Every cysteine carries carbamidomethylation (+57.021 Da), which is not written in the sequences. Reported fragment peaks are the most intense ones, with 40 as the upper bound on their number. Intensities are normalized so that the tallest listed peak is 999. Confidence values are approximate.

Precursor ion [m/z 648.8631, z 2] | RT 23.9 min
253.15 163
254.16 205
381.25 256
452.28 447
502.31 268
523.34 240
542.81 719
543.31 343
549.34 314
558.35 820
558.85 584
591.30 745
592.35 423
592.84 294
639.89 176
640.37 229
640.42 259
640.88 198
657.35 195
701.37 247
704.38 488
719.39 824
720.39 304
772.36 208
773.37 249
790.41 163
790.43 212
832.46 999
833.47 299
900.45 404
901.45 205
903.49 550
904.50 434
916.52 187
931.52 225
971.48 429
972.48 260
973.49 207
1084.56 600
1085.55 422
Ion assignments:
- y2, 253.15
- y3, 381.25
- y9^2+, 542.81
- b10^2+, 558.35
- parent-H2O^2+, 639.89
- b6, 640.42
- y5, 657.35
- y6, 772.36
- y7, 900.45
- y7 isotope, 901.45
- b8, 916.52
- y8, 971.48
- y8 isotope, 972.48
- y9, 1084.56
- y9 isotope, 1085.55
Top candidate: IVLAKDFEKAY
Confidence in the match: 99%
Error: -0.7 ppm
Matched intensity: 36%
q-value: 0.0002
Protein: 26S proteasome regulatory subunit 6B (PSMC4, P43686)
Location: 393-403
Organism: Homo sapiens
Observed mass: 1295.712 Da
Order not fixed by the main ion series: I1-V2, F7-E8

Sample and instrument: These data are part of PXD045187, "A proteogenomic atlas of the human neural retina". Organism of origin: Homo sapiens. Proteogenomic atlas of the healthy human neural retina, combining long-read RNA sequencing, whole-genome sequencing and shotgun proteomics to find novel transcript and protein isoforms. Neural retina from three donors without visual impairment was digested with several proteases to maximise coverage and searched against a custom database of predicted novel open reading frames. Retina homogenised, reduced/alkylated, in-solution digestion with trypsin, chymotrypsin or LysC+AspN; Evosep One C18 (30 samples/day), timsTOF Pro 2, positive mode dda-PASEF. The sample: material: neural retina; clinical group: healthy (no visual impairment). The proteins had been digested by chymotrypsin. Measured on timsTOF Pro 2. The fragment scans are low resolution (about ±0.5 m/z).